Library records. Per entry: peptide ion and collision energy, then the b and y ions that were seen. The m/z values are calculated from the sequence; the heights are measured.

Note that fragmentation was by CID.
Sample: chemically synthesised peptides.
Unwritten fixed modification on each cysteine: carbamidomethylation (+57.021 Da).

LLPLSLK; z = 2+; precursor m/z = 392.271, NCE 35
147.113 1 y1
227.175 45 b2
230.660 1 y4²⁺
260.197 1 y2
279.186 20 y5²⁺
324.228 1 b3
347.229 1 y3
437.312 1 b4
460.313 1 y4
524.344 1 b5
557.366 100 y5
637.428 1 b6
670.450 1 y6

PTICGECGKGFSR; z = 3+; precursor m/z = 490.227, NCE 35
175.119 4 y1
199.108 8 b2
205.113 1 y3²⁺
262.151 2 y2
297.672 2 y5²⁺
312.192 2 b3
326.182 2 y6²⁺
406.198 9 y7²⁺
409.219 2 y3
466.241 15 y4
470.719 10 y8²⁺
472.222 24 b4
499.230 14 y9²⁺
502.220 1 b9²⁺
529.244 2 b5
530.731 1 b10²⁺
579.245 53 y10²⁺
594.336 3 y5
604.265 8 b11²⁺
635.787 100 y11²⁺
651.357 5 y6
658.286 3 b6
686.311 57 y12²⁺
811.388 2 y7
818.317 1 b7
875.339 1 b8
940.431 1 y8
997.452 2 y9
1003.434 1 b9
1060.455 1 b10
1157.483 1 y10

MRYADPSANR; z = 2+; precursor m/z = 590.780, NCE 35
175.119 1 y1
288.149 2 b2
289.162 1 y2
319.142 1 b5²⁺
330.159 1 y6²⁺
360.199 1 y3
365.678 1 y7²⁺
367.668 1 b6²⁺
411.184 1 b7²⁺
446.703 1 b8²⁺
447.209 1 y8²⁺
447.231 1 y4
451.212 1 b3
503.724 1 b9²⁺
522.249 1 b4
525.260 1 y9²⁺
544.284 100 y5
637.276 94 b5
659.311 1 y6
730.348 1 y7
734.329 1 b6
821.361 1 b7
892.398 1 b8
893.411 4 y8
1006.441 1 b9
1049.512 1 y9

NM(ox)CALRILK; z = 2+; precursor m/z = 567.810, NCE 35
260.197 16 y2
262.086 19 b2
265.195 1 y4²⁺
357.255 2 y6²⁺
373.281 19 y3
381.673 38 b6²⁺
422.116 7 b3
437.271 11 y7²⁺
438.215 55 b7²⁺
493.153 26 b4
494.757 23 b8²⁺
510.788 44 y8²⁺
529.382 36 y4
606.237 7 b5
642.466 21 y5
713.503 22 y6
762.339 29 b6
873.534 57 y7
875.423 63 b7
988.507 100 b8